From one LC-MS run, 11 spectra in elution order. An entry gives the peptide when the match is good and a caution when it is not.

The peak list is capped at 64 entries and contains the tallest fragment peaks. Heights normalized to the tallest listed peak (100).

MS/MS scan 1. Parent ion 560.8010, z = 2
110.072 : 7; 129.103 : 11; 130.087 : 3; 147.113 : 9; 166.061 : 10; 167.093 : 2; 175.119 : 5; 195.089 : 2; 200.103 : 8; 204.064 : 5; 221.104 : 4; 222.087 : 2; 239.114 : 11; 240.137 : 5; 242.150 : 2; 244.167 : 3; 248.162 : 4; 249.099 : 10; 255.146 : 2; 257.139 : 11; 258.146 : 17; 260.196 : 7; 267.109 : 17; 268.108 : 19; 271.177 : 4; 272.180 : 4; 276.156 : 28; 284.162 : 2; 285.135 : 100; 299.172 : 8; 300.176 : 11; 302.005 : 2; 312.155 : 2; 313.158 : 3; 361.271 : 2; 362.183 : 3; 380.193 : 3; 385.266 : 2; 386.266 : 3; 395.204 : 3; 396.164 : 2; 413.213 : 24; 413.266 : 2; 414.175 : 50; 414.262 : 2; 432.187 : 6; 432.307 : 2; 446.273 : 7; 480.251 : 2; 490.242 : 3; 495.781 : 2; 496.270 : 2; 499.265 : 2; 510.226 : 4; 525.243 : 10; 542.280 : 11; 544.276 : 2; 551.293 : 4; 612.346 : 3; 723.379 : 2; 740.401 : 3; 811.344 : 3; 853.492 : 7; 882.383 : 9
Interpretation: EHLQLSHQK at M+1 (almost certain, 99%)
Modifications: none
Interpreted peaks: 110.07 [imm H] | 129.10 [y1-H2O] | 130.09 [y1-NH3] | 147.11 [y1] | 239.11 [a2] | 249.10 [b2-H2O] | 258.15 [y2-NH3] | 267.11 [b2] | 362.18 [b3-H2O] | 380.19 [b3] | 395.20 [y3-NH3] | 490.24 [b4-H2O] | 495.78 [y8++] | 499.27 [y4] | 551.29 [precursor-H2O++] | 612.35 [y5] | 723.38 [y6-NH3] | 740.40 [y6] | 853.49 [y7]

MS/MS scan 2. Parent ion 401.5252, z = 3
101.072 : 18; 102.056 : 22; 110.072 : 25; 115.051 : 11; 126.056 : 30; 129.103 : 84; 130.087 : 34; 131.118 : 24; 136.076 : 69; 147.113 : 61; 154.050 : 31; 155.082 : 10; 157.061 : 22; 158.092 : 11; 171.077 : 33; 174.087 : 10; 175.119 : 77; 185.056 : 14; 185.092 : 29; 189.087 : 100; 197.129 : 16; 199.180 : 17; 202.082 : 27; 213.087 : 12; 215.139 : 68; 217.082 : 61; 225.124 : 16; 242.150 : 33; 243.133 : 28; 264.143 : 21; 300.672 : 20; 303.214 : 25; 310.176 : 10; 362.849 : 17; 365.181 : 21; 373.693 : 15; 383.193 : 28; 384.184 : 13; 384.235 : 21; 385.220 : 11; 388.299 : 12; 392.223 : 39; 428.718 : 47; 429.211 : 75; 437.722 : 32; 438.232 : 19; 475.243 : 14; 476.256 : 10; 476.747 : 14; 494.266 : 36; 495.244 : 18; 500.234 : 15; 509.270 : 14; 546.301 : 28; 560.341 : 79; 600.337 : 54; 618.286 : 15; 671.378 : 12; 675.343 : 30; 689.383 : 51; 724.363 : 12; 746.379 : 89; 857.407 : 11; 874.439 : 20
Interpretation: DPAGHSQAGAYK at M+1 (highly likely, 90%)
Modifications: none
Interpreted peaks: 101.07 [imm Q] | 110.07 [imm H] | 129.10 [y1-H2O] | 130.09 [y1-NH3] | 136.08 [imm Y] | 147.11 [y1] | 185.09 [a2] | 213.09 [b2] | 310.18 [y2] | 362.85 [y11+++] | 438.23 [y4] | 495.24 [y10++] | 509.27 [y5] | 724.36 [y7]

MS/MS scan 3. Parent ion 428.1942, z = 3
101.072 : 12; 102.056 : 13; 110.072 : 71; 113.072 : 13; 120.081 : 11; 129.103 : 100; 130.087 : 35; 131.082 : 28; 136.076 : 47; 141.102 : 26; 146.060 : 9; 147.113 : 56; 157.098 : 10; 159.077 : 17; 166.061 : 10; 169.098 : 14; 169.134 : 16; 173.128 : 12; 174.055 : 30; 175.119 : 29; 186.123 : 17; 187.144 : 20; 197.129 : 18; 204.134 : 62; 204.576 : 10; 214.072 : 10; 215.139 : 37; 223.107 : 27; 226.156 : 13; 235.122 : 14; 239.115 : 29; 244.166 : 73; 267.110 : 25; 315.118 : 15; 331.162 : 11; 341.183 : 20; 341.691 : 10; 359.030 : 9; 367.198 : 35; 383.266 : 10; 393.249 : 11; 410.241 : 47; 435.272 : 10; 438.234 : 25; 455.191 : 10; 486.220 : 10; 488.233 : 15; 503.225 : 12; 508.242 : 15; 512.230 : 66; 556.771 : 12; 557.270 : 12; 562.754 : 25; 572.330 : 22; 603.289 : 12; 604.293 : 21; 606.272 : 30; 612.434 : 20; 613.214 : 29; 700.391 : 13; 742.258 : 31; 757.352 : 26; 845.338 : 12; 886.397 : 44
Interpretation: ASTHETW(diox)AYGK (highly likely, 90%)
Modifications: dioxidation on W7
Precursor mass error: -1.4 ppm
Interpreted peaks: 102.06 [imm E] | 110.07 [imm H] | 129.10 [y1-H2O] | 130.09 [y1-NH3] | 131.08 [a2] | 136.08 [imm Y] | 147.11 [y1] | 159.08 [b2] | 186.12 [y2-H2O] | 204.13 [y2] | 367.20 [y3] | 438.23 [y4] | 455.19 [internal STHE] | 503.23 [y8-H2O++] | 512.23 [y8++] | 562.75 [y9++] | 606.27 [y10++] | 757.35 [y6] | 845.34 [b7] | 886.40 [y7]

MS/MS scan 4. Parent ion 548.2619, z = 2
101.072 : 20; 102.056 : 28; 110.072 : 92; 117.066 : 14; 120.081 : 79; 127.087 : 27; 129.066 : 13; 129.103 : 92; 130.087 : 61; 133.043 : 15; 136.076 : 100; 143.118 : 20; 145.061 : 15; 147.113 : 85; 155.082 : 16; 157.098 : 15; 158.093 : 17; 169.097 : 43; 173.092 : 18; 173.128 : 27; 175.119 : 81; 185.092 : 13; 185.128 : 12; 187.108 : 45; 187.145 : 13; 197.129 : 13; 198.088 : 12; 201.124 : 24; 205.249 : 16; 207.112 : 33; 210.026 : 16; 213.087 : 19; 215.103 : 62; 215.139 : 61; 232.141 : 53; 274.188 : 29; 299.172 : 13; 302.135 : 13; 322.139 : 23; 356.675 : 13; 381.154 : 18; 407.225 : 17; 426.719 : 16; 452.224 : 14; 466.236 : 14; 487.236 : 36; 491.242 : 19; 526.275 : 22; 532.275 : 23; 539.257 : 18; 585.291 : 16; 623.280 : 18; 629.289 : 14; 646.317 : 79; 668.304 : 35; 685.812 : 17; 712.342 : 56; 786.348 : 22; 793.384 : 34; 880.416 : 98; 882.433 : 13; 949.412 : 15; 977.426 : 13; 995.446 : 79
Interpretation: VDSFNEEVR at M+1 (highly likely, 90%)
Modifications: none
Interpreted peaks: 102.06 [imm E] | 120.08 [imm F] | 158.09 [y1-NH3] | 175.12 [y1] | 187.11 [a2] | 215.10 [b2] | 274.19 [y2] | 302.14 [b3] | 532.28 [y4] | 629.29 [y5-NH3] | 646.32 [y5] | 793.38 [y6] | 880.42 [y7] | 977.43 [y8-H2O] | 995.45 [y8]

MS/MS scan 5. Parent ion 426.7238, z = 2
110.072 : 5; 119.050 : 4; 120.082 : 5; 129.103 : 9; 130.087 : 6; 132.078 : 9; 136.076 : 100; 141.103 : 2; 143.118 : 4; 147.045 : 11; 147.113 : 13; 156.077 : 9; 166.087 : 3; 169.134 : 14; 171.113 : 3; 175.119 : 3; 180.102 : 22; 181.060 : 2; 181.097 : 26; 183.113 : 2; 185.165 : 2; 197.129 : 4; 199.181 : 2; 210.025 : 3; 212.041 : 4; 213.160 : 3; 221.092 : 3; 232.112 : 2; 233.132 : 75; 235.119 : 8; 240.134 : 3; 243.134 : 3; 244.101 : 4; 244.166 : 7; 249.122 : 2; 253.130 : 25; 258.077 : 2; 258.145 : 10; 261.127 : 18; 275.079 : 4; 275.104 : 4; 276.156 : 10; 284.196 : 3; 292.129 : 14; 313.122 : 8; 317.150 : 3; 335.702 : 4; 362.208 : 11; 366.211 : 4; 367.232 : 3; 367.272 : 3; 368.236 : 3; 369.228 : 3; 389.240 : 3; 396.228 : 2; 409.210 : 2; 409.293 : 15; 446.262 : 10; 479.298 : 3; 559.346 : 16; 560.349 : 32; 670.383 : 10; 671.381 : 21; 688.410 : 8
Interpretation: NC(cam)VILPH (more likely than not, 70%); else none of these (less likely, 30%)
Interpreted peaks: 110.07 [imm H] | 156.08 [y1] | 235.12 [y2-H2O] | 253.13 [y2] | 275.08 [b2] | 366.21 [y3] | 479.30 [y4]

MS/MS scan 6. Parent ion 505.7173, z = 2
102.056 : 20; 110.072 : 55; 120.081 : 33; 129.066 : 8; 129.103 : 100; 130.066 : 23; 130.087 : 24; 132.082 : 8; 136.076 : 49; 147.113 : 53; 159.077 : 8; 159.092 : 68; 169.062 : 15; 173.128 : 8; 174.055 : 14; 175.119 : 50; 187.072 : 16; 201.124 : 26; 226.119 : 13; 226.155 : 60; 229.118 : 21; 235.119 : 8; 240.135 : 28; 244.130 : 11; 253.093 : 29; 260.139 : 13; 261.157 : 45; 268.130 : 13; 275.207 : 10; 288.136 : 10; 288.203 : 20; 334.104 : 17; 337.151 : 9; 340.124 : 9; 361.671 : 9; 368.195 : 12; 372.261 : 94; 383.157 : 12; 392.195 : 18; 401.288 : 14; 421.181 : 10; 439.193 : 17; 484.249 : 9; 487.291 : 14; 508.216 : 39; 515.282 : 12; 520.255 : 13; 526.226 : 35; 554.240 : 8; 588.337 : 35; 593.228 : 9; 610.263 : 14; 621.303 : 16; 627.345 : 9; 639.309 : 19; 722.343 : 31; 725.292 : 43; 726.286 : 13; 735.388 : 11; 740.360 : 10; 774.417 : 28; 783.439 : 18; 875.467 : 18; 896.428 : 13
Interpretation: EGVDW(diox)MNK (highly likely, 90%)
Modifications: dioxidation on W5
Precursor mass error: +2.5 ppm
Interpreted peaks: 102.06 [a1] | 129.10 [y1-H2O] | 130.09 [y1-NH3] | 147.11 [y1] | 159.08 [a2] | 159.09 [imm W] | 169.06 [b2-H2O] | 187.07 [b2] | 244.13 [y2-NH3] | 261.16 [y2] | 268.13 [b3-H2O] | 383.16 [b4-H2O] | 392.20 [y3] | 610.26 [y4] | 725.29 [y5]

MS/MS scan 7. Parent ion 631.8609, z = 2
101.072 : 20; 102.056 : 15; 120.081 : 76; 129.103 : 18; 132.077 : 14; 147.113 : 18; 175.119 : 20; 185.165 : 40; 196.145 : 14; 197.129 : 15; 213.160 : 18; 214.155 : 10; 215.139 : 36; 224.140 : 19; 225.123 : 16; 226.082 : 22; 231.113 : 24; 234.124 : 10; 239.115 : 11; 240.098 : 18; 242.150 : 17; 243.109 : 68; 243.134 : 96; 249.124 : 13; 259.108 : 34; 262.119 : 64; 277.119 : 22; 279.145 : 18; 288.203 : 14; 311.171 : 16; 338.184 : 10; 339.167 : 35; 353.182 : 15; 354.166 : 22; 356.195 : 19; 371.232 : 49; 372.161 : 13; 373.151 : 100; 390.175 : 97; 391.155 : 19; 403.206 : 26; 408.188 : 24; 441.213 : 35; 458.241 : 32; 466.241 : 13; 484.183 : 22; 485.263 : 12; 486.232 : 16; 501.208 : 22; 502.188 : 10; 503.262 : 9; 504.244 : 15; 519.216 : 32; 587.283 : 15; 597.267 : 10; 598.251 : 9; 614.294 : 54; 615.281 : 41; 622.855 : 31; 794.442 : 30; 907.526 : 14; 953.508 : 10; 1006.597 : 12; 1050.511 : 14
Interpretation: QQVIYATGALAK (more likely than not, 75%); else none of these (less likely, 25%)
Interpreted peaks: 101.07 [a1] | 129.10 [y1-H2O] | 147.11 [y1] | 239.12 [b2-H2O] | 240.10 [b2-NH3] | 338.18 [b3-H2O] | 339.17 [b3-NH3] | 356.20 [b3] | 622.86 [precursor-H2O++] | 794.44 [y8] | 907.53 [y9] | 1006.60 [y10]

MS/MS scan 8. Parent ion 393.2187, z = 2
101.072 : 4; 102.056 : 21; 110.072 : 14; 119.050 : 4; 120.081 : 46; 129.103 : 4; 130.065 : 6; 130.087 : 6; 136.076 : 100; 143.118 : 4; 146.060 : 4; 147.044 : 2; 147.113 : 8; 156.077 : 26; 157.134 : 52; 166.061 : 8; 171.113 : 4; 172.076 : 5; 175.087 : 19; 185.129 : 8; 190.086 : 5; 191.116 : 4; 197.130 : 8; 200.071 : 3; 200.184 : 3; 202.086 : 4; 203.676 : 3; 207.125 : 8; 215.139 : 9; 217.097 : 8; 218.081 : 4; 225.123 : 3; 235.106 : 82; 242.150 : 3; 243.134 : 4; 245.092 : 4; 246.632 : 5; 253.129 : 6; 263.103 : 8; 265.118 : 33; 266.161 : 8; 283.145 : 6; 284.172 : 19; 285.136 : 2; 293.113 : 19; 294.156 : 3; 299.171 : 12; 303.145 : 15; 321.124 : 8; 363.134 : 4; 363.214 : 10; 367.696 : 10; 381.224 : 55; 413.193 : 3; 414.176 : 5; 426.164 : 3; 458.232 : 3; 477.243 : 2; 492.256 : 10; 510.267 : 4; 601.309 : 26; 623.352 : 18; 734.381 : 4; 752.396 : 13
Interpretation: ALGLQFH (about even, 40%); else none of these (about even, 60%)
Interpreted peaks: 101.07 [imm Q] | 110.07 [imm H] | 120.08 [imm F] | 156.08 [y1] | 157.13 [a2] | 185.13 [b2] | 242.15 [b3] | 285.14 [y2-H2O] | 299.17 [internal GLQ] | 303.15 [y2] | 413.19 [y3-H2O] | 414.18 [y3-NH3] | 601.31 [y5]

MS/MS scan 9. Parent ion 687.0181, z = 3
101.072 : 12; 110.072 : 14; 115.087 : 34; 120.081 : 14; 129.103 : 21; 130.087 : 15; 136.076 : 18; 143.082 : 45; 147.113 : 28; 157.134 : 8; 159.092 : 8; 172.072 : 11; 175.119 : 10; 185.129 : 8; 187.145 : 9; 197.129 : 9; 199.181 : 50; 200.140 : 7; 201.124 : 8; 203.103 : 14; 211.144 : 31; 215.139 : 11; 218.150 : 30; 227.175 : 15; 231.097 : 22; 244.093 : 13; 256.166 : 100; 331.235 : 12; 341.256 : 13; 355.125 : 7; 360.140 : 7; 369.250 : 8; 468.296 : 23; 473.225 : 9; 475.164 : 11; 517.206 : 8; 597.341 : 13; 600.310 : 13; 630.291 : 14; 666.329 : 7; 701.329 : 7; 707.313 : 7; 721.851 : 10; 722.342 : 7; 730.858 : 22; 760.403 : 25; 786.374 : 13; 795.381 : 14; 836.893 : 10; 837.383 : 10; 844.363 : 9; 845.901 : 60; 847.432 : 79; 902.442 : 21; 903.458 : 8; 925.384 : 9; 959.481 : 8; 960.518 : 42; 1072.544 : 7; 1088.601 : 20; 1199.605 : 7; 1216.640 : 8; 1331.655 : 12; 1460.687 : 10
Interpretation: AALITEEN(deam)QQLSYEHIAK (highly likely, 95%)
Modifications: deamidation on N8
Precursor mass error: +2.7 ppm
Interpreted peaks: 101.07 [imm Q] | 110.07 [imm H] | 115.09 [a2] | 129.10 [y1-H2O] | 130.09 [y1-NH3] | 136.08 [imm Y] | 143.08 [b2] | 147.11 [y1] | 157.13 [internal AL-CO] | 185.13 [internal AL] | 187.15 [internal IT-CO] | 197.13 [internal IT-H2O] | 199.18 [internal LI-CO] | 200.14 [y2-H2O] | 201.12 [y2-NH3] | 203.10 [internal TE-CO] | 215.14 [internal IT] | 218.15 [y2] | 227.18 [internal LI] | 231.10 [internal TE] | 244.09 [internal N(deam)Q] | 256.17 [b3] | 331.24 [y3] | 341.26 [a4] | 360.14 [internal TEE] | 369.25 [b4] | 468.30 [y4] | 473.23 [internal ITEE] | 517.21 [internal SYEH] | 597.34 [y5] | 600.31 [y10-NH3++] | 666.33 [y11++] | 721.85 [y12-H2O++] | 722.34 [y12-NH3++] | 730.86 [y12++] | 760.40 [y6] | 786.37 [y13-H2O++] | 795.38 [y13++] | 836.89 [y14-H2O++] | 837.38 [y14-NH3++] | 845.90 [y14++] | 847.43 [y7] | 902.44 [y15++] | 960.52 [y8] | 1199.61 [y10-NH3] | 1216.64 [y10] | 1331.66 [y11]

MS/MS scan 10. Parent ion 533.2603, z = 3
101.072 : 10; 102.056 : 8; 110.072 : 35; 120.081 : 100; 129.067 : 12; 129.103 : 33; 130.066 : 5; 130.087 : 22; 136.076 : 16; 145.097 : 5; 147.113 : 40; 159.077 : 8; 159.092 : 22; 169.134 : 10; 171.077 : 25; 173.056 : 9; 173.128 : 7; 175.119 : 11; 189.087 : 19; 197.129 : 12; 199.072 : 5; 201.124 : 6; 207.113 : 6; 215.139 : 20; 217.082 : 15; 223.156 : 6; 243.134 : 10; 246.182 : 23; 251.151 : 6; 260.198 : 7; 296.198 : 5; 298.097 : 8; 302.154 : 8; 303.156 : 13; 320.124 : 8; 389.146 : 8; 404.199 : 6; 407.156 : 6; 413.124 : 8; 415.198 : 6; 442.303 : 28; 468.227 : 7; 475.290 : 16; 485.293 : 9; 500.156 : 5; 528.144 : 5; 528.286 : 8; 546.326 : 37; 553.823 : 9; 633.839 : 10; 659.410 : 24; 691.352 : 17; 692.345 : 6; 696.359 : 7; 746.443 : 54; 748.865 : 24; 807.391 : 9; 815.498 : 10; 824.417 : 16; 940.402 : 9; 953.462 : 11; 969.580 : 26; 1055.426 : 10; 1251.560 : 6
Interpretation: TDDC(cam)HPW(diox)VLPVVK (highly likely, 85%); else none of these (less likely, 15%)
Modifications: carbamidomethylation on C4 and dioxidation on W7
Precursor mass error: -1.0 ppm
Interpreted peaks: 110.07 [imm H] | 129.10 [y1-H2O] | 130.09 [y1-NH3] | 147.11 [y1] | 159.09 [imm W] | 173.13 [y3++] | 189.09 [a2] | 199.07 [b2-H2O] | 217.08 [b2] | 246.18 [y2] | 296.20 [internal PVV] | 413.12 [internal DC(cam)H] | 415.20 [internal PW(diox)V] | 442.30 [y4] | 485.29 [y8++] | 528.29 [internal PW(diox)VL] | 553.82 [y9++] | 633.84 [y10++] | 691.35 [y11++] | 748.87 [y12++] | 969.58 [y8]

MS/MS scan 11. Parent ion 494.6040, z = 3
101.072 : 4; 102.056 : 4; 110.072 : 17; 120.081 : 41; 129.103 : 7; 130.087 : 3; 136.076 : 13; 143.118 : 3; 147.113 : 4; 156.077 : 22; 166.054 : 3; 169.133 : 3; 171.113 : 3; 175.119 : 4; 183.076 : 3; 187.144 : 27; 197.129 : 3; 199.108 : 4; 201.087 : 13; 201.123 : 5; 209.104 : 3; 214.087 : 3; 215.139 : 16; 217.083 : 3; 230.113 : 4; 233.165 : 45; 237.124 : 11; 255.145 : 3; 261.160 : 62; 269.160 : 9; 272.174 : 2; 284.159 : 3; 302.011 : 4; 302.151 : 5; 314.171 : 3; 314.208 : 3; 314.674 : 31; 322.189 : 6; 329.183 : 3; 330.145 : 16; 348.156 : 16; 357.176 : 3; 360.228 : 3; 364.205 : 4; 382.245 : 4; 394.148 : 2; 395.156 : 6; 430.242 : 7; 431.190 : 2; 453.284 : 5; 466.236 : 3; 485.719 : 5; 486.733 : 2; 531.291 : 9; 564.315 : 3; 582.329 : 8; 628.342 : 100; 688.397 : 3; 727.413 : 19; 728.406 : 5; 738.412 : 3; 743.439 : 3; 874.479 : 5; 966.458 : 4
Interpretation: TLVTQNSGVEALIH (almost certain, 99%)
Modifications: none
Precursor mass error: +1.1 ppm
Interpreted peaks: 101.07 [imm Q] | 102.06 [imm E] | 110.07 [imm H] | 156.08 [y1] | 187.14 [a2] | 197.13 [b2-H2O] | 215.14 [b2] | 269.16 [y2] | 314.21 [b3] | 382.25 [y3] | 453.28 [y4] | 564.32 [y5-H2O] | 582.33 [y5] | 738.41 [y7]

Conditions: organism=Homo sapiens. Sample details: run type: pooled QC; method: Q Exactive HF-X, label-free data-dependent acquisition, unfractionated. Proteins were subjected to digestion with trypsin. Fragmentation was carried out by HCD.